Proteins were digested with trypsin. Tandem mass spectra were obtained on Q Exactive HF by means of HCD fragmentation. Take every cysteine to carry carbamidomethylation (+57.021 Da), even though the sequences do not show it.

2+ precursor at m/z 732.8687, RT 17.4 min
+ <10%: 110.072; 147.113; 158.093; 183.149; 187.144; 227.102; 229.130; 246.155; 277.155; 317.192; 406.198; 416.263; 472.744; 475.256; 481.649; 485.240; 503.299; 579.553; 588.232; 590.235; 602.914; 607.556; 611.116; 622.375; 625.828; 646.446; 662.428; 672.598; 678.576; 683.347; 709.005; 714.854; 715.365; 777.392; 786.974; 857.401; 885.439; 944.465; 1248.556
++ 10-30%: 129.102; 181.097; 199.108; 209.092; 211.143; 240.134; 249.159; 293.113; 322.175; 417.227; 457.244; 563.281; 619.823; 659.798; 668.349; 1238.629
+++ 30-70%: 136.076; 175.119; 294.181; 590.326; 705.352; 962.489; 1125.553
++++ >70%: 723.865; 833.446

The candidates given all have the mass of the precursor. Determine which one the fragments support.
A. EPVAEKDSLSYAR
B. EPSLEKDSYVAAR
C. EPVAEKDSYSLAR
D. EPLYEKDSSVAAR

D. The b and y ion matches total 8 for A, 8 for B, 7 for C and 16 for D.

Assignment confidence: 99%
Peak identities: 136.08 immonium Y; 158.09 y1-NH3; 175.12 y1; 183.15 internal-PL-CO; 199.11 a2; 209.09 b2-H2O; 211.14 internal-PL; 227.10 b2; 229.13 y2-NH3; 246.16 y2; 249.16 internal-LY-CO; 277.16 internal-LY; 293.11 internal-YE; 317.19 y3; 322.18 b3-H2O; 406.20 internal-LYE; 416.26 y4; 417.23 y8^2+; 472.74 y9-H2O^2+; 485.24 b4-H2O; 503.30 y5; 563.28 y10^2+; 590.33 y6; 619.82 y11^2+; 668.35 y12^2+; 705.35 y7; 723.87 precursor-H2O^2+; 833.45 y8; 857.40 b7-H2O; 962.49 y9; 1125.55 y10; 1238.63 y11